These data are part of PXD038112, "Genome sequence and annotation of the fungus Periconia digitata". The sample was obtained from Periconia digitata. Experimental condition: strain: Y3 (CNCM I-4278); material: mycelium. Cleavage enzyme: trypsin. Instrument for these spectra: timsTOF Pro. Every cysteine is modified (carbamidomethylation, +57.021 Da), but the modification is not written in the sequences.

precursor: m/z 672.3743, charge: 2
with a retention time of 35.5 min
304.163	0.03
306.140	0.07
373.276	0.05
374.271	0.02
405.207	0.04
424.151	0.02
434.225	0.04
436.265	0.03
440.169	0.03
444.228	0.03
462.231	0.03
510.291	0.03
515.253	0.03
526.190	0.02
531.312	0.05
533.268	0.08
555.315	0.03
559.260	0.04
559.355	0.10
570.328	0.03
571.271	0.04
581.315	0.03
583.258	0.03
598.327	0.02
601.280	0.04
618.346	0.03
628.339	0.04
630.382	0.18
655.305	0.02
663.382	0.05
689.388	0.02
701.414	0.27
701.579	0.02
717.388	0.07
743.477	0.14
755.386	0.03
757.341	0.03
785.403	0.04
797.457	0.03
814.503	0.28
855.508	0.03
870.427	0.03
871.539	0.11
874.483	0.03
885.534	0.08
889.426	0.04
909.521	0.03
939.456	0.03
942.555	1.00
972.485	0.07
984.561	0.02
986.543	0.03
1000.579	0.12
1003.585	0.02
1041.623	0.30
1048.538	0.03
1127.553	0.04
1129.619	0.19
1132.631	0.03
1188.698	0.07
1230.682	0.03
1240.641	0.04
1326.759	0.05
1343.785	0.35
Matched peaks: 373.276 (y3) | 436.265 (y7++) | 559.355 (y4) | 583.258 (b5-H2O) | 601.280 (b5) | 655.305 (b6-NH3) | 663.382 (p-H2O++) | 743.477 (y6) | 785.403 (b7) | 871.539 (y7) | 1000.579 (y8) | 1129.619 (y9) | 1230.682 (y10)
Proposed sequence: LTEEQALWILK
Confidence in the match: 99%
Chemical formula: C63H102N14O18 | Error: -11.6 ppm | Cleavages seen: 7 of 10 | Protein: Serine/threonine-protein phosphatase (PDIGIT_LOCUS2691, A0A9W4U607) | Species: Periconia digitata | Measured neutral mass: 1342.734 Da | Order not fixed by the main ion series: A6-L7, I9-K11